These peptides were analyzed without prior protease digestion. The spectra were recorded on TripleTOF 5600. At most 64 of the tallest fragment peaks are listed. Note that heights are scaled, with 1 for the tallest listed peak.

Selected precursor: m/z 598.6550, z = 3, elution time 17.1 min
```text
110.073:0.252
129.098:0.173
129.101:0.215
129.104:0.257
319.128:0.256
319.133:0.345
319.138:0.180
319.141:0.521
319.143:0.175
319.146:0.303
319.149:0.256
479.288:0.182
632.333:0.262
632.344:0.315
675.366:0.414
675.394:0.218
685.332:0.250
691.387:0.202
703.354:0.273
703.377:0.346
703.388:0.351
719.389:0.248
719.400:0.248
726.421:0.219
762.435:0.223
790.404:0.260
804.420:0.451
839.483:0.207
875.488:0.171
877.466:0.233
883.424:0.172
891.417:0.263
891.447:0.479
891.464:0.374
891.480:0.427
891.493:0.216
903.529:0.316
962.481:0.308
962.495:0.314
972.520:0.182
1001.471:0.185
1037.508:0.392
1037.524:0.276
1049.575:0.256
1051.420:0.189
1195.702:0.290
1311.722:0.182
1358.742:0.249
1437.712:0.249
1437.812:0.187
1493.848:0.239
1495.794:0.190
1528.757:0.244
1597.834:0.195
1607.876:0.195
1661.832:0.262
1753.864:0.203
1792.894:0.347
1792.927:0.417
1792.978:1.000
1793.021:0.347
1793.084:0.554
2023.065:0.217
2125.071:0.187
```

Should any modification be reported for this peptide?
Yes. The peptide carries the following: oxidation on M6.

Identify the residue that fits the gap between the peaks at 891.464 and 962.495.
The two peaks differ by 71.031; this matches alanine (A), residue mass 71.037.

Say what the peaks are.
y(2) at 319.141, y(5) at 632.344, y(6) at 703.377, y(7) at 804.420, y(8) at 891.464, y(9) at 962.495, y(13) at 1437.712, b(6) at 719.389, b(9)-H2O at 972.520, b(13)-H2O at 1358.742, a(6) at 691.387, immonium H at 110.073

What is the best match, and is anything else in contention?
* IDKKSM(+15.99)IASTAITVHY, 0.99

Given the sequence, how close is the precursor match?
The calculated value is m/z 598.6537, and the resulting error is +2.1 ppm.

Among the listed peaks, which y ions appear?
y2, y5, y6, y7, y8, y9 and y13.

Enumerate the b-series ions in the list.
b6.